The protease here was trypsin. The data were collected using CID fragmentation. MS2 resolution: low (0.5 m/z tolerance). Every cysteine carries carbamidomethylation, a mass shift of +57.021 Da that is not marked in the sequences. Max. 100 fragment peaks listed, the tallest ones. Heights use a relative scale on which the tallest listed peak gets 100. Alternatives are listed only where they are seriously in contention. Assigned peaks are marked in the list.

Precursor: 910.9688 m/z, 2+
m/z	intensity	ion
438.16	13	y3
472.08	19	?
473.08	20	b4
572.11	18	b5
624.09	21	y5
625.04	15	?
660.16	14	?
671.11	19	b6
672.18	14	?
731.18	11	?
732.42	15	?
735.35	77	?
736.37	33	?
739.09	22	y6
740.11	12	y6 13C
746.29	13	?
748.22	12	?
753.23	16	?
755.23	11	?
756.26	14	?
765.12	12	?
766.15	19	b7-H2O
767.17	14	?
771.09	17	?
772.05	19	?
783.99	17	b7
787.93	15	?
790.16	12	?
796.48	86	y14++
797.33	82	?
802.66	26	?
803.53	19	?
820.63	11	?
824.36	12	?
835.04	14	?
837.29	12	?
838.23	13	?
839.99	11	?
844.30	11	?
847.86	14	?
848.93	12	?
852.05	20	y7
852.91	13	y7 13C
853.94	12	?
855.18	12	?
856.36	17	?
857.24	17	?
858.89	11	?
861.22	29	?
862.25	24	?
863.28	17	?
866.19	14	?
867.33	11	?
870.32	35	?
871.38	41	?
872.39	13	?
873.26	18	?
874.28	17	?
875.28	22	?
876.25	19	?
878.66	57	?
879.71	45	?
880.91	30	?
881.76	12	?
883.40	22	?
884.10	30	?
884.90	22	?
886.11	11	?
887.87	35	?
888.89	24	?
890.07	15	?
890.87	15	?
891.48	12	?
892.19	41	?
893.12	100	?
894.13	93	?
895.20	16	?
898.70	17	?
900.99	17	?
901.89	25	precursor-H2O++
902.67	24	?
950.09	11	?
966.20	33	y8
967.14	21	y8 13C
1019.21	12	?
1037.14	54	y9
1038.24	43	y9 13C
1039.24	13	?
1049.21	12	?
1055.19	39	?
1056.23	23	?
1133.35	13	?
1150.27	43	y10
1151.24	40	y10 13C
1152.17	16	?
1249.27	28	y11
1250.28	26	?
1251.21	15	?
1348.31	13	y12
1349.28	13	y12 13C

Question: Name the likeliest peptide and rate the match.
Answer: LDEDVVIANLDADKYK
Confidence: near certain, 99%

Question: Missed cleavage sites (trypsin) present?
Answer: Number missed: 1, directly after K14.

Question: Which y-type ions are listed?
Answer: y3, y5, y6, y7, y8, y9, y10, y11, y12 and y14.

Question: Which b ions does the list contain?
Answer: b4, b5, b6 and b7.

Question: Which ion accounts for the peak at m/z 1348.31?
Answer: For m/z 1348.31, the assignment is y12: the last 12 residues (VVIANLDADKYK), charge 1+.